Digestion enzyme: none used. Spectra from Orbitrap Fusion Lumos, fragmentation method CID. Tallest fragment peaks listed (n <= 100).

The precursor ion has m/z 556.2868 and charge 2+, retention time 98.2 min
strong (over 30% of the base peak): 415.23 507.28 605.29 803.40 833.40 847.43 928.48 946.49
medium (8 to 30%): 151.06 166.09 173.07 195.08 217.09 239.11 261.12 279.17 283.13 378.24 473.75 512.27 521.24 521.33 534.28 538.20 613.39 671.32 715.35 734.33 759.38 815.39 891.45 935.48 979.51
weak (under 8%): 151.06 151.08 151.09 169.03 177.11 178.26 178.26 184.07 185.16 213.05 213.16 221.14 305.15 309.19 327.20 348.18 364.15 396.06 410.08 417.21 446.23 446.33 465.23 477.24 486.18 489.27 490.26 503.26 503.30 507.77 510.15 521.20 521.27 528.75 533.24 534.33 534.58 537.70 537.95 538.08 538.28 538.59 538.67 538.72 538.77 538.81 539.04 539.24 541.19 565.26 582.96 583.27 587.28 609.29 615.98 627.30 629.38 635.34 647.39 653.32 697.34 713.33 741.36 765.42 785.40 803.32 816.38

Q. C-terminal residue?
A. Residue: phenylalanine (F).

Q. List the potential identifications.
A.
* TFDLQEVLF (0.99)

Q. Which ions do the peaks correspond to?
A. [(166.09, "y1"), (279.17, "y2"), (364.15, "b3"), (378.24, "y3"), (477.24, "b4"), (489.27, "y4-H2O"), (507.28, "y4"), (587.28, "b5-H2O"), (605.29, "b5"), (635.34, "y5"), (734.33, "b6"), (815.39, "b7-H2O"), (816.38, "b7-NH3"), (833.40, "b7"), (928.48, "b8-H2O"), (946.49, "b8")]